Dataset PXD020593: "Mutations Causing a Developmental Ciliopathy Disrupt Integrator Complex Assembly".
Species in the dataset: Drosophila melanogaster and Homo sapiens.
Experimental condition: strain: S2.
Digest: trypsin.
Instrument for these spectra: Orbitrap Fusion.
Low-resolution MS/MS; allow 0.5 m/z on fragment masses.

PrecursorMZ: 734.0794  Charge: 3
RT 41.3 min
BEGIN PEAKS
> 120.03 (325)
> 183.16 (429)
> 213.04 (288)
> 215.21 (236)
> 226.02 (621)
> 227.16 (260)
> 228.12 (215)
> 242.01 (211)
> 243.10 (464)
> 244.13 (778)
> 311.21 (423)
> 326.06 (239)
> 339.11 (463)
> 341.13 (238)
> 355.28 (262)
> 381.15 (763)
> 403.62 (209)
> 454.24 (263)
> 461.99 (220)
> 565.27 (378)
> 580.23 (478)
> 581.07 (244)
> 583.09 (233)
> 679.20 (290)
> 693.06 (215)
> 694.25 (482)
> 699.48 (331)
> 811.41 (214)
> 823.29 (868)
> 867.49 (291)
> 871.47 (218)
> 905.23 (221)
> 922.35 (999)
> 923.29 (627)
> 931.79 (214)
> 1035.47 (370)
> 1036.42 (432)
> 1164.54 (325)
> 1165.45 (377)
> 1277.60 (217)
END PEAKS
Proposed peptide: AGPLQLIETIEIVEEALHPK
Estimated confidence: near certain, 99%
Mods: none
Calculated monoisotopic mass: 2199.2151 Da
Protein match: Gamma tubulin ring protein (Grip163, Q9GP62)
Taxon: Drosophila melanogaster
Neutral mass: 2199.216 Da
Annotated peaks: 922.35 y8, 823.29 y7, 244.13 y2, 381.15 y3, 923.29 y8 isotope, 226.02 b3, 694.25 y6, 580.23 b6, 339.11 b4, 1036.42 y18++ or b10, 565.27 y5, 1165.45 b11, 1035.47 y9, 1164.54 y10, 867.49 y15++, 581.07 b6 isotope, 583.09 b11++ or y10++, 461.99 y8++ or b9++, 1277.60 y11, 811.41 y14++, 931.79 y16++